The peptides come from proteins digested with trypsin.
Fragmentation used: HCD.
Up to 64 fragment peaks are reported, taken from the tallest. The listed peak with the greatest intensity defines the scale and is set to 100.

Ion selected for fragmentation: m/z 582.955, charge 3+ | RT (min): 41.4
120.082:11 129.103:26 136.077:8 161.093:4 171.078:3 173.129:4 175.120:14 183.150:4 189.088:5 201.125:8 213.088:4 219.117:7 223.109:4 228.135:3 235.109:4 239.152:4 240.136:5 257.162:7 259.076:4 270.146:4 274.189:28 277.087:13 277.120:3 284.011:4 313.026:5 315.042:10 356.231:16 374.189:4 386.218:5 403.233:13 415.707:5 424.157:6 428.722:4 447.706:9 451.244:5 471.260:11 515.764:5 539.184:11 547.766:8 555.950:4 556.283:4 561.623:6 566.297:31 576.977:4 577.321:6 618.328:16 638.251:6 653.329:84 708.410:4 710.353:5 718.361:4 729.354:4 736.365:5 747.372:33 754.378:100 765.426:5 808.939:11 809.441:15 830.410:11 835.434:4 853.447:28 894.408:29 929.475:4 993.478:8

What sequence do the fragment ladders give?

Precursor m/z = 582.955, charge = 3+, neutral mass = 1745.843 Da.

y series read C-terminus first; origin at water plus a proton (19.018):
y1 175.120: +156.102 = R
y2 274.189: +99.069 = V
y3 403.233: +129.044 = E
y4 566.297: +163.064 = Y
y5 653.329: +87.032 = S
y6 754.378: +101.049 = T
y7 853.447: +99.069 = V
Final y -> MH+: 893.40 = an unresolved gap

b ladder, starting at 1.007 for a proton, read from the N-terminus:
b2 257.162: +256.155 = a gap consistent with K + Q
b3 356.231: +99.069 = V
b4 471.260: +115.029 = D
b5 618.328: +147.068 = F
b6 747.372: +129.044 = E
b7 894.408: +147.036 = M(+15.99)
b8 993.478: +99.070 = V

From these steps alone: <256.155>VDFEM(+15.99)VTSYEVR.

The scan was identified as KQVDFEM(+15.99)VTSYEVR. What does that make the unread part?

256.155: KQ, 256.154 by calculation
The peptide's calculated mass is 1745.829 Da.

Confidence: 0.99
Explained peaks: 120.082: imm(F), 136.077: imm(Y), 161.093: internal TS-28, 171.078: internal TS-18, 173.129: internal VT-28, 175.120: y1, 189.088: internal TS, 201.125: internal VT, 228.135: internal QV, 239.152: b2-18, 240.136: b2-17, 257.162: b2, 259.076: internal EM(+15.99)-18, 274.189: y2, 277.087: internal EM(+15.99), 277.120: internal FE, 356.231: b3, 374.189: b6^2, 403.233: y3, 424.157: internal FEM(+15.99), 447.706: b7^2, 471.260: b4, 539.184: internal DFEM(+15.99), 547.766: b9^2, 561.623: p-64^3, 566.297: y4, 618.328: b5, 653.329: y5, 729.354: b6-18, 736.365: y6-18, 747.372: b6, 754.378: y6, 830.410: b7-64, 835.434: y7-18, 853.447: y7, 894.408: b7, 929.475: b8-64, 993.478: b8